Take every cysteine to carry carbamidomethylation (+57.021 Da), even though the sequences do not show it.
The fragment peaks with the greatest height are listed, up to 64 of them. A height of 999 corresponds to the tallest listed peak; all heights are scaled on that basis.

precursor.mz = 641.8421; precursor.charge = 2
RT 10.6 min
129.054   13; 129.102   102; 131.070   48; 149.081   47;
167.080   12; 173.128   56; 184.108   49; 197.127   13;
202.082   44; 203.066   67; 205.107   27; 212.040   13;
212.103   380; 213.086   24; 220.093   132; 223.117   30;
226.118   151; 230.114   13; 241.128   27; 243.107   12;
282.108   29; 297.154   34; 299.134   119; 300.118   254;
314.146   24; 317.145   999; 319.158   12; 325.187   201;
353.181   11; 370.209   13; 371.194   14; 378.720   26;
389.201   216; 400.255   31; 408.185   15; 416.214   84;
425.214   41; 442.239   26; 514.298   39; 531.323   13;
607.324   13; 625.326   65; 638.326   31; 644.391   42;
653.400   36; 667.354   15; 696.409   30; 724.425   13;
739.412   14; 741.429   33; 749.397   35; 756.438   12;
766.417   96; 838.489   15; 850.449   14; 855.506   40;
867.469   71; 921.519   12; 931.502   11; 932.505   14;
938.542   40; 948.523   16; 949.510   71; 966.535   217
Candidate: SLKANQPQVPNS (confidence 99%)
Modifications: none
Molecular formula: C54H91N17O19
Precursor error: +1.5 ppm
Cleavages seen: 6 of 11
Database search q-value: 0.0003
Protein match: Endoribonuclease Dicer (Dicer1, Q8R418)
Protein positions: 1905-1916
Organism: Mus musculus
Observed mass: 1281.670 Da
Annotated peaks:
129.054   13 unknown; 129.102   102 unknown; 131.070   48 unknown; 149.081   47 unknown;
167.080   12 unknown; 173.128   56 a2; 184.108   49 int. PN-CO; 197.127   13 int. VP;
202.082   44 y2-H2O; 203.066   67 y2-NH3; 205.107   27 unknown; 212.040   13 unknown;
212.103   380 int. PN; 213.086   24 unknown; 220.093   132 y2; 223.117   30 unknown;
226.118   151 int. QP; 230.114   13 unknown; 241.128   27 unknown; 243.107   12 int. NQ;
282.108   29 unknown; 297.154   34 unknown; 299.134   119 y3-H2O; 300.118   254 y3-NH3;
314.146   24 int. ANQ; 317.145   999 y3; 319.158   12 unknown; 325.187   201 int. PQV;
353.181   11 unknown; 370.209   13 b7^2; 371.194   14 unknown; 378.720   26 unknown;
389.201   216 unknown; 400.255   31 b4; 408.185   15 unknown; 416.214   84 y4;
425.214   41 unknown; 442.239   26 int. KANQ; 514.298   39 b5; 531.323   13 unknown;
607.324   13 unknown; 625.326   65 b6-NH3; 638.326   31 unknown; 644.391   42 unknown;
653.400   36 unknown; 667.354   15 unknown; 696.409   30 unknown; 724.425   13 unknown;
739.412   14 b7; 741.429   33 unknown; 749.397   35 unknown; 756.438   12 unknown;
766.417   96 unknown; 838.489   15 unknown; 850.449   14 b8-NH3; 855.506   40 unknown;
867.469   71 b8; 921.519   12 unknown; 931.502   11 unknown; 932.505   14 unknown;
938.542   40 a9; 948.523   16 b9-H2O; 949.510   71 b9-NH3; 966.535   217 b9

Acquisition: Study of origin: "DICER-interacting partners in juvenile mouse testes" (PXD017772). Species sampled: Mus musculus. Conditions of this sample: material: testis lysate; time: 17-18 days postpartum; treatment: anti-DICER immunoprecipitation; extract: immunoprecipitate, on-bead trypsin digest. For digestion, trypsin was used. Run on Q Exactive HF-X, fragmented with HCD.